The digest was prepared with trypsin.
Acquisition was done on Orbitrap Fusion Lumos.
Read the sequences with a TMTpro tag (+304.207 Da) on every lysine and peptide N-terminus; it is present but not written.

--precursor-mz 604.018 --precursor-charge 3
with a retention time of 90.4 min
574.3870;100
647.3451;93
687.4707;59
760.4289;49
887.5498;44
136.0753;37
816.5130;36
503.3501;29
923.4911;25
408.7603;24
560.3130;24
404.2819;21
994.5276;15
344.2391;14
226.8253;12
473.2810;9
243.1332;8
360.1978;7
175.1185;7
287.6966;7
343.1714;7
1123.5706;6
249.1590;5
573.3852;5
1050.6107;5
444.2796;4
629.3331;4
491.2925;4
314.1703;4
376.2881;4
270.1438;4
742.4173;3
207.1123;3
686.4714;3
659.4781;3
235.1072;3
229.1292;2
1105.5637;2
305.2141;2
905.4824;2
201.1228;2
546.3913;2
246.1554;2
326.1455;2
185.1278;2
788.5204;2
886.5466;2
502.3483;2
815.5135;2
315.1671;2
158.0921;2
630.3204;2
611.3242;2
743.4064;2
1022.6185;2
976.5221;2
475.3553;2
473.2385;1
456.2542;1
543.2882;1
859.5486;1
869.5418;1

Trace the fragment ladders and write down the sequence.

The precursor ion at m/z 604.018 carries charge 3+, so its neutral mass is 1809.032 Da.

Starting from water plus a proton (19.018), the y series reads from the C-terminus:
y1 175.1185: +156.1007 = R
y2 246.1554: +71.0369 = A
y3 360.1978: +114.0424 = N
y4 473.2810: +113.0832 = L/I
y5 560.3130: +87.0320 = S
y6 647.3451: +87.0321 = S
y7 760.4289: +113.0838 = L/I
y8 923.4911: +163.0622 = Y
y9 994.5276: +71.0365 = A
y10 1123.5706: +129.0430 = E
Delta mass, final y ion to intact peptide (MH+): 686.47 = residues not identified by this step

b ions: N-terminus first, starting mass one proton (1.007):
b1 404.2819: +403.2746 = V with the terminal +304.21
b2 503.3501: +99.0682 = V
b3 574.3870: +71.0369 = A
b4 687.4707: +113.0837 = L/I
b5 816.5130: +129.0423 = E
b6 887.5498: +71.0368 = A
b7 1050.6107: +163.0609 = Y

Calculated mass 1809.032 Da; matched peptide VVALEAYLSSLNAR. Telling L from I takes more than these masses.

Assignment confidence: confident, 99%
Explained peaks: imm(Y) 136.08, y1-NH3+ 158.09, y1+ 175.12, internal AL 185.13, internal LS 201.12, internal AY-CO 207.11, y2-NH3+ 229.13, internal AY 235.11, internal LE 243.13, y2+ 246.16, intact tag 305.21, internal ALE 314.17, y6-H2O++ 315.17, y3-NH3+ 343.17, y3+ 360.20, a1+ 376.29, b1+ 404.28, y4-NH3+ 456.25, y4+ 473.28, a2+ 475.36, b2+ 503.35, y5-NH3+ 543.29, a3+ 546.39, y5+ 560.31, b3+ 574.39, y6-H2O+ 629.33, y6-NH3+ 630.32, y6+ 647.35, a4+ 659.48, b4+ 687.47, y7-H2O+ 742.42, y7-NH3+ 743.41, y7+ 760.43, a5+ 788.52, b5+ 816.51, a6+ 859.55, b6-H2O+ 869.54, b6+ 887.55, y8-H2O+ 905.48, y8+ 923.49, y9-H2O+ 976.52, y9+ 994.53, a7+ 1022.62, b7+ 1050.61, y10-H2O+ 1105.56, y10+ 1123.57